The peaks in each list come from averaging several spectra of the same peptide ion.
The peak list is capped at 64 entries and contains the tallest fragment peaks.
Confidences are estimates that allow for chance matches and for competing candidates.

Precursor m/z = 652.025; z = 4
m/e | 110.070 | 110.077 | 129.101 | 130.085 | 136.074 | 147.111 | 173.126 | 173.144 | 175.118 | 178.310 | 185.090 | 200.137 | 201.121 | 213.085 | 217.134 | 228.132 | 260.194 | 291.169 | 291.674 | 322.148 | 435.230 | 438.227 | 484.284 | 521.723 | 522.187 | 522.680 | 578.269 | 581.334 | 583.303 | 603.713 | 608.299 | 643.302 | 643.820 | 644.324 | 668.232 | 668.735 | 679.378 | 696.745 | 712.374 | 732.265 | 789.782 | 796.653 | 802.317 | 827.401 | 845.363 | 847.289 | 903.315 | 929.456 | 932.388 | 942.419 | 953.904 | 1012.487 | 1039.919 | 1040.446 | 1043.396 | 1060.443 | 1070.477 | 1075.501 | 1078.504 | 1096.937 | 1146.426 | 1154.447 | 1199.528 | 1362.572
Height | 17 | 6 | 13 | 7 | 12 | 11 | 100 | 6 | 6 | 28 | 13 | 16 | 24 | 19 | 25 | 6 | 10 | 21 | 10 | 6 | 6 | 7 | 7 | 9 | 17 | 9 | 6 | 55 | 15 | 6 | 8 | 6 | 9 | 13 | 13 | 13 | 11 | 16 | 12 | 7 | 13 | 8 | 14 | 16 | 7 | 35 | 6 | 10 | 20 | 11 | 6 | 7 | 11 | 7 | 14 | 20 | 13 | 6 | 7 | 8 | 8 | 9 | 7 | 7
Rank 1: TVPDN[Deamidated]GNYEHDYEGADDMPSHIK (likely, 65%); TVPDNGN[Deamidated]YEHDYEGADDMPSHIK (unlikely, 30%)
The doubt is over which residue is modified.
Annotation under the best match: imm(H) 110.07, y1-H2O 129.10, y1-NH3 130.09, imm(Y) 136.07, y1 147.11, a2 173.13, int. PS 185.09, b2 201.12, int. PD 213.09, y2 260.19, y5²⁺ 291.17, y5²⁺+i 291.67, int. PSH 322.15, int. PSHI 435.23, y4 484.28, y5 581.33, y6 712.37, y21³⁺ 802.32, y7 827.40, y8 942.42, y16²⁺ 953.90, y10 1070.48, y19²⁺ 1096.94, y20²⁺ 1154.45, y11 1199.53, y12 1362.57

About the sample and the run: organism=Escherichia coli. Fragmentation: HCD.